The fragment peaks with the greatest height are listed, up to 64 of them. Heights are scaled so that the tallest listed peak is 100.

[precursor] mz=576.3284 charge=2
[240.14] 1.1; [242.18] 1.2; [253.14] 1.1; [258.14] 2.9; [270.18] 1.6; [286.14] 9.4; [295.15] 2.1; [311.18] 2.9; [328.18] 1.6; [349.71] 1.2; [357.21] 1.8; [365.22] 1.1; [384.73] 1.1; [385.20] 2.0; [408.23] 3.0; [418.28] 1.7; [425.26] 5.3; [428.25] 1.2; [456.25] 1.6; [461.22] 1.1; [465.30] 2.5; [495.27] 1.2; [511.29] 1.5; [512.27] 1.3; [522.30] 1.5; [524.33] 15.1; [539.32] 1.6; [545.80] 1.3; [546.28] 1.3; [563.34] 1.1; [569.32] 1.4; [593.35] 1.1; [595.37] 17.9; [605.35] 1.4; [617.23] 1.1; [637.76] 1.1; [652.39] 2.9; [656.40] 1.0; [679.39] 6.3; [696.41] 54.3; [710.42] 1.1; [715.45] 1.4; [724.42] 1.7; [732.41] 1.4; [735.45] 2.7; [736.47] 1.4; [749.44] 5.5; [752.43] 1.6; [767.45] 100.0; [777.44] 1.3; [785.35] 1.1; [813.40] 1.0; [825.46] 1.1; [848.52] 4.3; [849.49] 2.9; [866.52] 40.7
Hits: {"DGLVATAVLHR": "99%"}
Chemical formula: C50H86N16O15; Precursor mass error: -3.1 ppm; Matched intensity: 81%; Cleavages seen: 6 of 10; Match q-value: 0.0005; Precursor neutral mass: 1150.642 Da; Residues the ladder does not order: D1-L3, L9-R11
Marked peaks: 258.14: a3, 270.18: int GLV, 286.14: b3, 295.15: y2-NH3, 408.23: y3-NH3, 425.26: y3, 524.33: y4, 595.37: y5, 679.39: y6-NH3, 696.41: y6, 749.44: y7-H2O, 767.45: y7, 849.49: y8-NH3, 866.52: y8

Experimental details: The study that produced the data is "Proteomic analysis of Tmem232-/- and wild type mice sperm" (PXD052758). The biological material was derived from Mus musculus. Sample details: material: sperm from caudal epididymis; time: 8 weeks old; multiplexed genotypes: Tmem232 knockout and wild type. The protease used was trypsin. For these measurements the instrument was timsTOF Pro. Processing: isotope clusters collapsed and converted to charge 1; other peaks left as measured.